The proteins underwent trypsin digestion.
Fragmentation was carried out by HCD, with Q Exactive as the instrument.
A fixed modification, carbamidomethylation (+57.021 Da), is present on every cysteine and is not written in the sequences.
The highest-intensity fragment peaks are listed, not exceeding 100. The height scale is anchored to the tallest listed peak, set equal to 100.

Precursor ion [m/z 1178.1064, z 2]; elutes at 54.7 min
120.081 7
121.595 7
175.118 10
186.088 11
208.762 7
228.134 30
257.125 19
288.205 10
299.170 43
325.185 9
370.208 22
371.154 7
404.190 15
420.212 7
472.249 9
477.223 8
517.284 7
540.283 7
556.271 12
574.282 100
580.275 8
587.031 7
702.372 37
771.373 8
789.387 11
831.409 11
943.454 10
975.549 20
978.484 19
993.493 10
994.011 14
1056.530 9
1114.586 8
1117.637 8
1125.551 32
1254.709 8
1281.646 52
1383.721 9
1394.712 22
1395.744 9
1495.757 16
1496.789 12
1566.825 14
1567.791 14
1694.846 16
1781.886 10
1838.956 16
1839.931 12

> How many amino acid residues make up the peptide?
Number of residues: 24.

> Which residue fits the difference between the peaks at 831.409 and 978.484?
With a residue mass of 147.068, phenylalanine (F) matches the gap of 147.075.

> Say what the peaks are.
| m/z | ion |
|---|---|
| 420.212 | y4 |
| 477.223 | y5 +G |
| 574.282 | y6 +P |
| 702.372 | y7 +K |
| 831.409 | y8 +E |
| 978.484 | y9 +F |
| 1125.551 | y10 +F |
| 1281.646 | y12 +GV |
| 1394.712 | y13 +I |
| 1495.757 | y14 +T |
| 1566.825 | y15 +A |
| 1694.846 | y17 +GA |
| 1781.886 | y18 +S |
| 1838.956 | y19 +G |
| 993.493 | y20^2 +F |
| 228.134 | b2 +IN |
| 299.170 | b3 +A |
| 370.208 | b4 +A |
| 517.284 | b5 +F |
| 789.387 | b9 |
| 556.271 | y6-H2O |
| 771.373 | b9-H2O |
| 943.454 | b11-H2O |
| 1056.530 | b12-H2O |
| 186.088 | int NA |
| 257.125 | int NAA |
| 371.154 | int PGSE |
| 404.190 | int NAAF |
| 120.081 | Imm-F |

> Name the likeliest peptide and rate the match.
1) INAAFGSGAATIGVFFEKPGSEGK: 99%

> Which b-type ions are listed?
b2, b3, b4, b5 and b9.

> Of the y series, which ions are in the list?
y4, y5, y6, y7, y8, y9, y10, y12, y13, y14, y15, y17, y18, y19 and y20.

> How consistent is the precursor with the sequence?
We calculate m/z 1178.1026, so the error is +3.2 ppm.